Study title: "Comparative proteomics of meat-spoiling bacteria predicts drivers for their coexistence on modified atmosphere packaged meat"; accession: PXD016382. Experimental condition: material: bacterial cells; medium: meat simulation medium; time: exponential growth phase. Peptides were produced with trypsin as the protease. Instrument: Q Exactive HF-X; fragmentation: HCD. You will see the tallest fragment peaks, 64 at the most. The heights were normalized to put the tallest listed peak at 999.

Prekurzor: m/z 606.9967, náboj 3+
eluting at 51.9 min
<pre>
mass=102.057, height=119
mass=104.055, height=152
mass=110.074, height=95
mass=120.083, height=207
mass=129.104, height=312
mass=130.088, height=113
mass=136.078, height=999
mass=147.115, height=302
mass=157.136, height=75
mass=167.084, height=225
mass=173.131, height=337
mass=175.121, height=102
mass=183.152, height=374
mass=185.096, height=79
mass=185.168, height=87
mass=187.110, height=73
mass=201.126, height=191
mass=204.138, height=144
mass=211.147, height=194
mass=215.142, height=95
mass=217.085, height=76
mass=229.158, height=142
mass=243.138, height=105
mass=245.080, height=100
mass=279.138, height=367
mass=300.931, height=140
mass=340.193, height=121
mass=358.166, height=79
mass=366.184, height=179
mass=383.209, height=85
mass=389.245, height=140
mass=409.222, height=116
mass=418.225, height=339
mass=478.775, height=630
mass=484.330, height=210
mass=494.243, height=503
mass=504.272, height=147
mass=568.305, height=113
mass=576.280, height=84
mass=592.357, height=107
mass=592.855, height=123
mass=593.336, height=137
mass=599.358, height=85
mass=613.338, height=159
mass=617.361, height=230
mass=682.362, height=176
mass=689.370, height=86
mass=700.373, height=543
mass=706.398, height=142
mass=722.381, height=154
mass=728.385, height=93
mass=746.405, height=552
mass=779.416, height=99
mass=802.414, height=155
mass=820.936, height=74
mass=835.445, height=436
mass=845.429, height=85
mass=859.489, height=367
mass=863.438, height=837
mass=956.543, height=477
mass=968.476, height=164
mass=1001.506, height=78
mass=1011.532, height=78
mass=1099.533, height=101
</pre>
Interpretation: LLRDDSYPLEIDLEK, secure, 99%
Modifications: none; Theoretical neutral mass: 1817.9411 Da
Matched peaks: 102.057 Imm-E; 129.104 y1-18; 130.088 y1-17; 136.078 Imm-Y; 147.115 y1; 183.152 internal-PL-28; 211.147 internal-PL; 215.142 internal-LE-28; 243.138 internal-LE; 340.193 internal-PLE; 358.166 internal-EID; 389.245 y3; 478.775 y8(2+); 504.272 y4; 568.305 internal-PLEID; 613.338 b5; 617.361 y5; 682.362 b6-18; 700.373 b6; 746.405 y6; 835.445 a7; 845.429 b7-18; 859.489 y7; 863.438 b7; 956.543 y8